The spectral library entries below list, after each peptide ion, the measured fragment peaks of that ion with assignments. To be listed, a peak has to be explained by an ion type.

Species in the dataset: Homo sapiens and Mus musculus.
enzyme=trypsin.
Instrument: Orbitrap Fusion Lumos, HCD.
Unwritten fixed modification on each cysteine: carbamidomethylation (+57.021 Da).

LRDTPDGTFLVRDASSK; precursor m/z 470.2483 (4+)
147.113 / 15 = y1
213.087 / 16 = int PD
234.145 / 10 = y2
243.638 / 6 = b4^2+
253.166 / 8 = b2-NH3
292.164 / 6 = b5^2+
349.677 / 7 = b6^2+
381.709 / 22 = y7^2+
385.220 / 18 = b3
392.214 / 12 = y4
438.251 / 45 = y8^2+
442.241 / 18 = int VRDA
458.272 / 25 = a4
464.909 / 15 = y13^3+
468.257 / 10 = b4-H2O
486.267 / 100 = b4
511.785 / 80 = y9^2+
562.309 / 16 = y10^2+
581.814 / 21 = y11-H2O^2+
590.820 / 50 = y11^2+
639.328 / 29 = y12-H2O^2+
648.333 / 34 = y12^2+
663.342 / 6 = y6
687.854 / 13 = y13-H2O^2+
696.860 / 8 = y13^2+
698.346 / 16 = b6
755.368 / 15 = b7
762.410 / 13 = y7
838.405 / 9 = b8-H2O
856.415 / 6 = b8
875.493 / 11 = y8
1022.560 / 6 = y9
Probability: 0.99

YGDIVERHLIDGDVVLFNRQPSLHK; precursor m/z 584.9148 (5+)
147.113 / 3 = y1
266.161 / 3 = y2-H2O
284.172 / 5 = y2
336.119 / 4 = b3
413.904 / 3 = y10^3+
485.742 / 3 = b8^2+
490.276 / 8 = y8^2+
495.245 / 3 = b13^3+
542.283 / 6 = b9^2+
554.804 / 5 = y9-H2O^2+
563.810 / 46 = y9^2+
581.341 / 4 = y5
598.825 / 5 = b10^2+
611.346 / 7 = y10-H2O^2+
620.352 / 77 = y10^2+
656.338 / 7 = b11^2+
669.886 / 19 = y11^2+
684.849 / 2 = b12^2+
719.418 / 2 = y12^2+
733.358 / 2 = b13-H2O^2+
733.856 / 3 = b13-NH3^2+
742.363 / 100 = b13^2+
783.391 / 2 = b14-NH3^2+
791.896 / 48 = b14^2+
833.421 / 2 = b7
841.431 / 13 = b15^2+
862.959 / 2 = y15^2+
863.460 / 3 = y15^2+ 13C
970.474 / 3 = b8
1083.558 / 3 = b9
Probability: 0.98

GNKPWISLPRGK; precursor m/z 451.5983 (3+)
147.113 / 3 = y1
159.092 / 4 = imm W
172.072 / 3 = b2
229.148 / 9 = y4^2+
254.162 / 3 = int PR
256.145 / 8 = int PW-CO
282.157 / 3 = b3-H2O
283.141 / 8 = b3-NH3
284.140 / 24 = int PW
300.168 / 3 = b3
397.223 / 8 = b4
412.235 / 6 = int KPW
439.278 / 3 = y4-H2O
440.262 / 7 = y4-NH3
457.289 / 88 = y4
526.280 / 3 = int NKPW
527.315 / 20 = y9^2+
555.305 / 3 = a5
565.289 / 4 = b5-H2O
566.274 / 7 = b5-NH3
570.373 / 17 = y5
583.300 / 31 = b5
591.362 / 7 = y10^2+
639.394 / 3 = y6-H2O
640.380 / 3 = y6-NH3
657.405 / 100 = y6
696.384 / 6 = b6
765.405 / 8 = b7-H2O
770.490 / 25 = y7
783.416 / 11 = b7
956.568 / 8 = y8
1053.621 / 3 = y9
Probability: 0.99